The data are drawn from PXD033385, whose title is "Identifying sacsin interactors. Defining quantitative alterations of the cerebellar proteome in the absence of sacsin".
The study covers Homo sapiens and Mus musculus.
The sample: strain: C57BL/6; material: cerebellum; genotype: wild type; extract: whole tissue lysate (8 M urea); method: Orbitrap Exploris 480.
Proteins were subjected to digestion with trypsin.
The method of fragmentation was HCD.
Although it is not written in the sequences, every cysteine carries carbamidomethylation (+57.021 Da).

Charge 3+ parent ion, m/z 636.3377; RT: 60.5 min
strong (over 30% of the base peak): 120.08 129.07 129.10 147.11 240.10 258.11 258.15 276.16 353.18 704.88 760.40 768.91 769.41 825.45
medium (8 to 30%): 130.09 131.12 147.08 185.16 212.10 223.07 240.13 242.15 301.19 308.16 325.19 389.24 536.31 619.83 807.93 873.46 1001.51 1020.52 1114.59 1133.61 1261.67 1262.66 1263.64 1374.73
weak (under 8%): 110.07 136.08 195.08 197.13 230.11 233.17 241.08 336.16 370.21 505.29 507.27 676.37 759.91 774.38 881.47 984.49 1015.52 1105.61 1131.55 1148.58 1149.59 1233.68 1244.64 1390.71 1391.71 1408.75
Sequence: EQLQGLNDRFAVFIEK (confidence 0.99)
Elemental formula: C86H135N23O26
Monoisotopic mass: 1905.9949 Da
Precursor error: -1.9 ppm
Matched intensity: 63%
Backbone bonds with an ion: 10 of 15
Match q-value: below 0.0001
Order not shown by the fragments: E1-Q2, N7-D8, R9-V12
Fragment matches:
147.11 y1
276.16 y2
389.24 y3
536.31 y4
505.29 y8^2
619.83 y10^2
676.37 y11^2
1408.75 y12
704.88 y12^2
768.91 y13^2
825.45 y14^2
258.11 b2
129.10 y1-H2O
130.09 y1-NH3
258.15 y2-H2O
759.91 y13-H2O^2
760.40 y13-NH3^2
240.10 b2-H2O
241.08 b2-NH3
353.18 b3-H2O
230.11 a2
242.15 int QL
370.21 int QLQ
120.08 Imm-F
769.41 y13^2 M+1